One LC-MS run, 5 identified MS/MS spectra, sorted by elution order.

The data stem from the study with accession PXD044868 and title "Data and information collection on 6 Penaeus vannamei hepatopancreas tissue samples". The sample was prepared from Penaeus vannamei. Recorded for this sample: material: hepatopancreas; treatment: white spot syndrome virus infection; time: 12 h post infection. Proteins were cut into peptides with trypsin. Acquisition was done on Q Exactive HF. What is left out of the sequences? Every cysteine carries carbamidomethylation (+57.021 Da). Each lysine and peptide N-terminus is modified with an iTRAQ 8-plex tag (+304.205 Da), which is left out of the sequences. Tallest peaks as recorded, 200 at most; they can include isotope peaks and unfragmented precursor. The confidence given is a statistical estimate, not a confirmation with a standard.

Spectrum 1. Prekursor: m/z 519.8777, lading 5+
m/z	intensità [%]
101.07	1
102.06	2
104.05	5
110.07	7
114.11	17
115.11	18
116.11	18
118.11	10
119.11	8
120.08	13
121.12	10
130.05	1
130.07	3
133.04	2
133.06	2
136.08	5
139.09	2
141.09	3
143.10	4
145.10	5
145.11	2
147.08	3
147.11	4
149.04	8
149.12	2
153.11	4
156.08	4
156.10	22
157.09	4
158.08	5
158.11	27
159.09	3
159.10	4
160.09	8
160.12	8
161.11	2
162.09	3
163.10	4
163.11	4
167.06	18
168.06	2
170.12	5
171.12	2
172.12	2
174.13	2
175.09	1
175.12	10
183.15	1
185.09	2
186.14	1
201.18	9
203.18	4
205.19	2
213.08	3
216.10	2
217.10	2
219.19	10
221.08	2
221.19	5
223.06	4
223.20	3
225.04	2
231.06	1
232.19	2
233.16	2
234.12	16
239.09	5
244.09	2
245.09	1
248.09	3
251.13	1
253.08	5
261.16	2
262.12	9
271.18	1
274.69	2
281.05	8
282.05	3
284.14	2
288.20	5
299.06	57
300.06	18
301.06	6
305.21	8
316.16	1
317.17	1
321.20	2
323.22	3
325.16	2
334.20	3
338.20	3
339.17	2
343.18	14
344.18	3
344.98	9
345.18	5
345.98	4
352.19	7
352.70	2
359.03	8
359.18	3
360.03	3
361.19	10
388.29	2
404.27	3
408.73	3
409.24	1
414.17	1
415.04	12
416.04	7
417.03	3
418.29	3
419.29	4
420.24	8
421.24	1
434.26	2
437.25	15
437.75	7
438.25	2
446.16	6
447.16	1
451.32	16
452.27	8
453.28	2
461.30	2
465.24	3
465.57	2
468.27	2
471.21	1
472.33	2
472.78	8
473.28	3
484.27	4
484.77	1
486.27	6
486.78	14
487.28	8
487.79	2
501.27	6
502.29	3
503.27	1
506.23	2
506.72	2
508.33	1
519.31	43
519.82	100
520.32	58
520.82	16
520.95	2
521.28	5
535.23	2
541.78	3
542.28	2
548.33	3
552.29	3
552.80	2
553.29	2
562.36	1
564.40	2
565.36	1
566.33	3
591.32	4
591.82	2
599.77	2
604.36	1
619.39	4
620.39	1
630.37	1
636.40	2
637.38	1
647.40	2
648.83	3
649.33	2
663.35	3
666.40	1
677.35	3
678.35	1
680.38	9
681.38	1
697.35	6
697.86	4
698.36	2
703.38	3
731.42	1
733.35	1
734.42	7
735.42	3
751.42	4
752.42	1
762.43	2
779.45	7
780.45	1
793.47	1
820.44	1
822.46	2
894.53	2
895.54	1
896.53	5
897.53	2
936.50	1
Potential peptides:
#1 GFGHIGVMVPDVDKACER | almost certain
Annotation: 115.11 = reporter; 116.11 = reporter; 114.11 = reporter; 437.25 = b6(2+); 486.78 = b7(2+); 118.11 = reporter; 121.12 = reporter; 175.12 = y1; 487.28 = b7(2+)+i; 119.11 = reporter; 352.19 = b4(2+); 110.07 = immonium H; 437.75 = b6(2+)+i; 697.35 = y9(2+); 104.05 = immonium M; 591.32 = y7(2+); 484.27 = y5(2+); 697.86 = y9(2+)+i; 552.29 = b8(2+); 541.78 = y6(2+); 677.35 = y15(3+); 566.33 = b3; 648.83 = y8(2+); 703.38 = b4; 465.24 = y9(3+); 408.73 = b5(2+); 102.06 = immonium E; 649.33 = y8(2+)+i; 352.70 = b4(2+)+i; 698.36 = y9(2+)+2i; 487.79 = b7(2+)+2i; 535.23 = y4; 591.82 = y7(2+)+i; 465.57 = y9(3+)+i; 133.04 = immonium C(cam); 438.25 = b6(2+)+2i; 542.28 = y6(2+)+i; 484.77 = y5(2+)+i; 409.24 = b5(2+)+i

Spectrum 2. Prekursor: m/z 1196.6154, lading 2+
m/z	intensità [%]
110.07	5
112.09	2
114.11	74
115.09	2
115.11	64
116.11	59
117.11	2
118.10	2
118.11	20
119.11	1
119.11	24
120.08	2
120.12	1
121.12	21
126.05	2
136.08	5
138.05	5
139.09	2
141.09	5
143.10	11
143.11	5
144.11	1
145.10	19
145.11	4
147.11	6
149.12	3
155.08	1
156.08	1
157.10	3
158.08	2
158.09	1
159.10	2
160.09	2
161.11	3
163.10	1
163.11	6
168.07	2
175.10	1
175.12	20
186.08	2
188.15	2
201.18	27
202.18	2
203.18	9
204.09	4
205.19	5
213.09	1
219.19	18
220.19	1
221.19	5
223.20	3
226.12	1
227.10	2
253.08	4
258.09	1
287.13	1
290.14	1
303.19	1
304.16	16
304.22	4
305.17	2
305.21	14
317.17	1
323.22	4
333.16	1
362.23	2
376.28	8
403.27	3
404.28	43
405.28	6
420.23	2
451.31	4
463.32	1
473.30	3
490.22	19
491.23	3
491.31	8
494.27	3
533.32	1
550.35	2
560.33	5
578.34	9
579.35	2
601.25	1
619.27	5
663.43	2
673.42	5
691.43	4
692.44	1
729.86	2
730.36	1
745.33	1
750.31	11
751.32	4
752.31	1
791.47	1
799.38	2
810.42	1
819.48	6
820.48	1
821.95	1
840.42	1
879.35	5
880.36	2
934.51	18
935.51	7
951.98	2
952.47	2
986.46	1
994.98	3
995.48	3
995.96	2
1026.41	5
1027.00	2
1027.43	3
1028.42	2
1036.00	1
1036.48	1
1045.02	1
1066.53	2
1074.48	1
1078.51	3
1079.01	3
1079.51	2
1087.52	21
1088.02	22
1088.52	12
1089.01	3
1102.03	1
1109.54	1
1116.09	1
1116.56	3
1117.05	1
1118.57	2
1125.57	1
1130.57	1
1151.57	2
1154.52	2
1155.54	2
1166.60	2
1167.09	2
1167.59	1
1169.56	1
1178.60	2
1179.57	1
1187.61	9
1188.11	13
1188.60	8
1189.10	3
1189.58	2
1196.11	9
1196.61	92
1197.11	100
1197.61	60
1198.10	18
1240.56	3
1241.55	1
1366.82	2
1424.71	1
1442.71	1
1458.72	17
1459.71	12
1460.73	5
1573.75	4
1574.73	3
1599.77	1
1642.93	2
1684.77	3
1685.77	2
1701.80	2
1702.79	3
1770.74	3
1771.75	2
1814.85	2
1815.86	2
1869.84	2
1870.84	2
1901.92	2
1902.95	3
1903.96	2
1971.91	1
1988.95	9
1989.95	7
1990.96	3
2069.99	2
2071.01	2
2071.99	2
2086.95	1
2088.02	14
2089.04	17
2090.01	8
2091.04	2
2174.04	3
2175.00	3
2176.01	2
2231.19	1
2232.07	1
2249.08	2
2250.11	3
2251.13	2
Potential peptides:
#1 VSSIQDKFEMEGEER | almost certain
Annotation: 1197.11 = p(2+)+i; 1196.61 = p(2+); 114.11 = reporter; 115.11 = reporter; 1197.61 = p(2+)+2i; 116.11 = reporter; 404.28 = b1; 119.11 = reporter; 121.12 = reporter; 118.11 = reporter; 175.12 = y1; 490.22 = y4; 934.51 = b6; 1458.72 = y9; 304.16 = y2; 1188.11 = p-18(2+)+i; 1459.71 = y9+i; 750.31 = y6; 1988.95 = y14; 1187.61 = p-18(2+); 578.34 = b3; 1188.60 = p-18(2+)+2i; 376.28 = a1; 491.31 = b2; 1989.95 = y14+i; 935.51 = b6+i; 405.28 = b1+i; 819.48 = b5; 1026.41 = y8; 879.35 = y7; 560.33 = b3-18; 673.42 = b4-18; 619.27 = y5; 691.43 = b4; 751.32 = y6+i; 1573.75 = y10; 473.30 = b2-18; 995.48 = y14(2+)+i; 1189.10 = p-18(2+)+3i; 1990.96 = y14+2i; 994.98 = y14(2+); 1684.77 = y11-17; 491.23 = y4+i; 1685.77 = y11-17+i; 729.86 = y9(2+); 117.11 = reporter; 550.35 = a3; 1701.80 = y11; 663.43 = a4; 112.09 = immonium R-17; 305.17 = y2+i; 1901.92 = y13; 1366.82 = b7; 1642.93 = b9; 579.35 = b3+i; 118.10 = reporter; 880.36 = y7+i; 158.09 = y1-17; 1971.91 = y14-17; 730.36 = y9(2+)+i; 287.13 = y2-17; 986.46 = y14-17(2+); 119.11 = reporter; 752.31 = y6+2i; 820.48 = b5+i; 463.32 = a2; 601.25 = y5-18; 120.12 = reporter

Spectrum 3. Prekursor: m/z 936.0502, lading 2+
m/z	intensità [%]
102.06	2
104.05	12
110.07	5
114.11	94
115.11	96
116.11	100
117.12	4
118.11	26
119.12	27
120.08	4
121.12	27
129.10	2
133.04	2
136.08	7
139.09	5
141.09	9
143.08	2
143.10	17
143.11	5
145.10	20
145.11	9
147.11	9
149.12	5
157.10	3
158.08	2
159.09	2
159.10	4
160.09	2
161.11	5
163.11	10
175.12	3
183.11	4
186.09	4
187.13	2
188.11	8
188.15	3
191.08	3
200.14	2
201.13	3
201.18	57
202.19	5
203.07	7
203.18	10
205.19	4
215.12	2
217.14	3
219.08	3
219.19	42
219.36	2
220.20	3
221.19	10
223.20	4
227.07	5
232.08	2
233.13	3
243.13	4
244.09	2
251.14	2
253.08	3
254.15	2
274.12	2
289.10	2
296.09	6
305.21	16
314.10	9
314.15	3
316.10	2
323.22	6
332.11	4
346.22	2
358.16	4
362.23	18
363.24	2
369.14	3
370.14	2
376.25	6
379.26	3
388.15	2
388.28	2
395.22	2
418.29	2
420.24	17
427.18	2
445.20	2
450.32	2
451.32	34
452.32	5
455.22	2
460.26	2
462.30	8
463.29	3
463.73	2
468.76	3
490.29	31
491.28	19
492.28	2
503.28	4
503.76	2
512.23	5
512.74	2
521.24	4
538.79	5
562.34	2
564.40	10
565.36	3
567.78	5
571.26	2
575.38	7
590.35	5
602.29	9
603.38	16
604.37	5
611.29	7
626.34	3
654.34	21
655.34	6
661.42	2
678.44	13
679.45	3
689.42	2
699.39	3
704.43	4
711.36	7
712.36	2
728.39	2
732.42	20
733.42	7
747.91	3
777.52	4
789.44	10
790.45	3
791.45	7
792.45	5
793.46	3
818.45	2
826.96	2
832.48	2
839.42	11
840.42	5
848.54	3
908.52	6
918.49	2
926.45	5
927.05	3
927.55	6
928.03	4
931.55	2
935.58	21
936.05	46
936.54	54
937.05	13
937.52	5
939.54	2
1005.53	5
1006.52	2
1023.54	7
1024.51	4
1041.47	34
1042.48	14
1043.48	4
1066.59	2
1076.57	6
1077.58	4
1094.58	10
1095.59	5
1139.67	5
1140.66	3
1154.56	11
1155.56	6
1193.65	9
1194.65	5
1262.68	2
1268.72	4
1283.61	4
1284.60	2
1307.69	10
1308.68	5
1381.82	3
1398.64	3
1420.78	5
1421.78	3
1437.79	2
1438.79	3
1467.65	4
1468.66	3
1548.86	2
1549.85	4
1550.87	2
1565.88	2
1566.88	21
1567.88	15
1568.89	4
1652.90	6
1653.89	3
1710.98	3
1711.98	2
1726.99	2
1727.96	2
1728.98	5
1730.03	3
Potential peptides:
#1 GQLEGFSAVNLK | almost certain
Annotation: 116.11 = reporter; 115.11 = reporter; 114.11 = reporter; 936.54 = p(2+)+i; 936.05 = p(2+); 451.32 = y1; 490.29 = b2; 121.12 = reporter; 119.12 = reporter; 118.11 = reporter; 732.42 = b4; 362.23 = b1; 603.38 = b3; 678.44 = y3; 937.05 = p(2+)+2i; 789.44 = b5; 1094.58 = b8; 564.40 = y2; 1307.69 = b10; 1193.65 = b9; 462.30 = a2; 1023.54 = b7; 733.42 = b4+i; 575.38 = a3; 1076.57 = b8-18; 927.55 = p-18(2+)+i; 1005.53 = b7-18; 1139.67 = y8; 1308.68 = b10+i; 1420.78 = b11; 1194.65 = b9+i; 452.32 = y1+i; 1095.59 = b8+i; 704.43 = a4; 777.52 = y4; 117.12 = reporter; 1268.72 = y9; 1077.58 = b8-18+i; 790.45 = b5+i; 626.34 = y9-17(2+); 1140.66 = y8+i; 679.45 = y3+i; 1421.78 = b11+i; 848.54 = y5; 927.05 = p-18(2+); 102.06 = immonium E; 918.49 = b6-18; 1006.52 = b7-17; 363.24 = b1+i; 661.42 = y3-17

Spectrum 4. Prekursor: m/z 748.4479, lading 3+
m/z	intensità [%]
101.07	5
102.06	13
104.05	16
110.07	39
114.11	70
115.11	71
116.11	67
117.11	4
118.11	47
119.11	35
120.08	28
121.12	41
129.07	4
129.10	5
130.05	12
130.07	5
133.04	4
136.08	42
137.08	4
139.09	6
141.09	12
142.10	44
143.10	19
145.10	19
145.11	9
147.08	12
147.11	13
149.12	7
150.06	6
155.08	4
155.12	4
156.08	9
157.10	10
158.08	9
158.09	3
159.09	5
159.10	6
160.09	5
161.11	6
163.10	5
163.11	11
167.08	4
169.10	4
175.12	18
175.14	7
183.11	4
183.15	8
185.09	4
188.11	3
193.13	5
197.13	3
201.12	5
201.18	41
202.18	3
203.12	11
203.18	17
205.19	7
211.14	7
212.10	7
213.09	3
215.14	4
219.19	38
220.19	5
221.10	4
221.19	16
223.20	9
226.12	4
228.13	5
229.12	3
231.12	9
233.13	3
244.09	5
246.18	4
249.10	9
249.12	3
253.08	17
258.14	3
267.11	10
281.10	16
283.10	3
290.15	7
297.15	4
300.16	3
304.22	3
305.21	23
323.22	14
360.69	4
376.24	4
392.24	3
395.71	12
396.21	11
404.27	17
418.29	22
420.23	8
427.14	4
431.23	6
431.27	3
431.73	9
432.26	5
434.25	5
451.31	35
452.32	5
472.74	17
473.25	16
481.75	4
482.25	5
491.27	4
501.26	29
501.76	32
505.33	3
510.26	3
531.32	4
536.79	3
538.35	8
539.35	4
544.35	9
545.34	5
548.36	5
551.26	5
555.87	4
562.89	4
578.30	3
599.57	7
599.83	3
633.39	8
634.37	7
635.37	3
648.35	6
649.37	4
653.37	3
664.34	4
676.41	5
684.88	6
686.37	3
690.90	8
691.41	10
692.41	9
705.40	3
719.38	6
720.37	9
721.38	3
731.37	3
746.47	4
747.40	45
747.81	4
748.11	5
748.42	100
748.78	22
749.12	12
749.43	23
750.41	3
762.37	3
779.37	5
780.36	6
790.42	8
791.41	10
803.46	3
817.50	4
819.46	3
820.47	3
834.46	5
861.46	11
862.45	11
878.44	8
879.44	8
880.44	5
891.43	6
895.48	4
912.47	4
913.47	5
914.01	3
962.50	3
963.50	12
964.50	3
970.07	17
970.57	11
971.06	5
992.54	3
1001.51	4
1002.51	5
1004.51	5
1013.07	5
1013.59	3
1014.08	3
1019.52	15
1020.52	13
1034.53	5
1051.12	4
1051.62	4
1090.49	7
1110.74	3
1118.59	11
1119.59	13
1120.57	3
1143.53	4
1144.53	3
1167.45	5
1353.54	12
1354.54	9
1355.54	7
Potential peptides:
#1 LSEAEEAVLNKK | highly likely
Annotation: 115.11 = reporter; 114.11 = reporter; 116.11 = reporter; 118.11 = reporter; 121.12 = reporter; 451.31 = y1; 119.11 = reporter; 418.29 = b1; 102.06 = immonium E; 963.50 = b6; 634.37 = b3; 1034.53 = b7; 452.32 = y1+i; 834.46 = b5; 117.11 = reporter; 555.87 = y4(2+); 505.33 = b2; 1110.74 = y4; 964.50 = b6+i; 705.40 = b4

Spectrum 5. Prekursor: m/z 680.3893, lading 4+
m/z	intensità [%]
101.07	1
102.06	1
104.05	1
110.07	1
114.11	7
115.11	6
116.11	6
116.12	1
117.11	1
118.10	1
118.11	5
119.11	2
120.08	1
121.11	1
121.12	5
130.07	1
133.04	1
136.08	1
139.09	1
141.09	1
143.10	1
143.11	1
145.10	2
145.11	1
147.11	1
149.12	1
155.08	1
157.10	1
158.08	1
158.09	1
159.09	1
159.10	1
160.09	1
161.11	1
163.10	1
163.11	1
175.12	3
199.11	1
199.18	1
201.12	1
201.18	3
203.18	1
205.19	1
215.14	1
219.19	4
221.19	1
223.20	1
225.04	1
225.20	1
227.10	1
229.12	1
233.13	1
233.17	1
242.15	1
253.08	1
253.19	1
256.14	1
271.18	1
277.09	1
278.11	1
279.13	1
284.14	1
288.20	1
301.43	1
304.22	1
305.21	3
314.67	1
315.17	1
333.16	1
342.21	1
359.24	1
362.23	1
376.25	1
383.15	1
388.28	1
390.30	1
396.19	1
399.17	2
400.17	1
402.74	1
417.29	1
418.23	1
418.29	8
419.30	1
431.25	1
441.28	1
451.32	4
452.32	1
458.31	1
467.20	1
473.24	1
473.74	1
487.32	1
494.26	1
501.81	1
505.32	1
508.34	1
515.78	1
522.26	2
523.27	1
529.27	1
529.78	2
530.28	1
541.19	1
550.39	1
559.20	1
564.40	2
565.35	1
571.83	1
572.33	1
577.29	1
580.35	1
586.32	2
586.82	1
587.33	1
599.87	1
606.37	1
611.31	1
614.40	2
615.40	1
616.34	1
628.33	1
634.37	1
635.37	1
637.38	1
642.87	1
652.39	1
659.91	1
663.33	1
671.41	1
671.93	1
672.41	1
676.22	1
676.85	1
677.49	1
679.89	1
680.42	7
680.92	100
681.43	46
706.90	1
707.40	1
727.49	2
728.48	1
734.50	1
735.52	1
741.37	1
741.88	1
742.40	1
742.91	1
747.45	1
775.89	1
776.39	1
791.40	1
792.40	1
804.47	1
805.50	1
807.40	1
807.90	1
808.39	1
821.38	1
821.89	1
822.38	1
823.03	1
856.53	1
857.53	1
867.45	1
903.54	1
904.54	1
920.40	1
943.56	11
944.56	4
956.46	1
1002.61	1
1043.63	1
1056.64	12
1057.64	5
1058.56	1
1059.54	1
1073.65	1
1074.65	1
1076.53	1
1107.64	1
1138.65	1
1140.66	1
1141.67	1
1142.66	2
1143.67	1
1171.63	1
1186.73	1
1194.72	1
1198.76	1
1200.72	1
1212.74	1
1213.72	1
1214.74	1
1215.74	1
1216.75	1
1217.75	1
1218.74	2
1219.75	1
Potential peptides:
#1 AHDYPGLLLQATASGNAGLIK | highly likely
Annotation: 114.11 = reporter; 115.11 = reporter; 116.11 = reporter; 121.12 = reporter; 118.11 = reporter; 451.32 = y1; 586.32 = b8(2+); 119.11 = reporter; 529.78 = b7(2+); 564.40 = y2; 136.08 = immonium Y; 586.82 = b8(2+)+i; 734.50 = y4; 706.90 = b10(2+); 530.28 = b7(2+)+i; 473.24 = b6(2+); 110.07 = immonium H; 791.40 = b4; 707.40 = b10(2+)+i; 452.32 = y1+i; 628.33 = b3; 359.24 = y4-17(2+); 1058.56 = b7; 587.33 = b8(2+)+2i; 1171.63 = b8; 118.10 = reporter; 742.91 = b11(2+)+i; 742.40 = b11(2+); 121.11 = reporter; 473.74 = b6(2+)+i; 117.11 = reporter; 677.49 = y3; 116.12 = reporter; 101.07 = immonium Q; 376.25 = b1; 792.40 = b4+i; 314.67 = b3(2+)
Further peaks fit a co-eluting peptide: ISEIGVVALR (2+), giving 175.12 = y1; 288.20 = y2; 458.31 = y4; 505.32 = b2; 614.40 = y6; 634.37 = b3; 747.45 = b4; 804.47 = b5; 903.54 = b6; 943.56 = y9; 1002.61 = b7; 1073.65 = b8; 1186.73 = b9